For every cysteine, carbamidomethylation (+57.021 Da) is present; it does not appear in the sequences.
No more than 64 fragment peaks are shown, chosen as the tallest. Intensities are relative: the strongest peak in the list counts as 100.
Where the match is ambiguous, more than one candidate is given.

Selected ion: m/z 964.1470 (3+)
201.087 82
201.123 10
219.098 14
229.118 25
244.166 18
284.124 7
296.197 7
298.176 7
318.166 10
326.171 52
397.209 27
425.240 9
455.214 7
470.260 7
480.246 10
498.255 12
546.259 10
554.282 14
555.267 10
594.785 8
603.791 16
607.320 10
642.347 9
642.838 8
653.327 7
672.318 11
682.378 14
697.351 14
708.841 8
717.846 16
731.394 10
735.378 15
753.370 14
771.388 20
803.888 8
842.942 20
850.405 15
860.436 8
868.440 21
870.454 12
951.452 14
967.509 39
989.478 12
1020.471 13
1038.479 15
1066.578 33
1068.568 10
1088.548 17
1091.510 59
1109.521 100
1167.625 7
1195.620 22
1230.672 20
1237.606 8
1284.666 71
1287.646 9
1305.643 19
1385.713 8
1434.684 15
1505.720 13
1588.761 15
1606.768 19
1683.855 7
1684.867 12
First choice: LLDQHQDTSAPVEATPVVEEKGEVVEA (99%)
Calculated monoisotopic mass: 2889.4244 Da | Precursor error: -1.8 ppm | Matched intensity: 76% | Backbone bonds with an ion: 19 of 26 | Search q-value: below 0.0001 | Source protein: Small ribosomal subunit protein eS1 (EHI_050280, C4LTQ5) | Position in protein: 230-256 | Species: Entamoeba histolytica | Order not shown by the fragments: L1-Q4, P16-V17, K21-E23, E26-A27
Annotation:
201.087 82 y(2)-18
201.123 10 int LD-28
219.098 14 y(2)
229.118 25 int LD
244.166 18 none
284.124 7 none
296.197 7 int PVV
298.176 7 int TPV
318.166 10 y(3)
326.171 52 int PVE
397.209 27 int APVE
425.240 9 int PVVE
455.214 7 none
470.260 7 b(4)
480.246 10 none
498.255 12 int PVEAT
546.259 10 b(10)-18(2+)
554.282 14 int PVVEE
555.267 10 b(10)(2+)
594.785 8 b(11)-18(2+)
603.791 16 b(11)(2+)
607.320 10 b(5)
642.347 9 none
642.838 8 y(12)(2+)
653.327 7 b(12)(2+)
672.318 11 none
682.378 14 int PVVEEK
697.351 14 none
708.841 8 b(13)-18(2+)
717.846 16 b(13)(2+)
731.394 10 y(7)
735.378 15 b(6)
753.370 14 b(14)(2+)
771.388 20 none
803.888 8 b(15)(2+)
842.942 20 y(16)(2+)
850.405 15 b(7)
860.436 8 y(8)
868.440 21 none
870.454 12 none
951.452 14 b(8)
967.509 39 none
989.478 12 y(9)
1020.471 13 b(9)-18
1038.479 15 b(9)
1066.578 33 none
1068.568 10 none
1088.548 17 y(10)
1091.510 59 b(10)-18
1109.521 100 b(10)
1167.625 7 none
1195.620 22 none
1230.672 20 none
1237.606 8 b(23)(2+)
1284.666 71 y(12)
1287.646 9 none
1305.643 19 b(12)
1385.713 8 y(13)
1434.684 15 b(13)
1505.720 13 b(14)
1588.761 15 b(15)-18
1606.768 19 b(15)
1683.855 7 none
1684.867 12 y(16)

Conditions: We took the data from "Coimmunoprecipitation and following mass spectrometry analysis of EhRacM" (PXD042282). The specimen is from Entamoeba histolytica HM-1:IMSS. For digestion, trypsin was used. Instrument used: Orbitrap Fusion Lumos.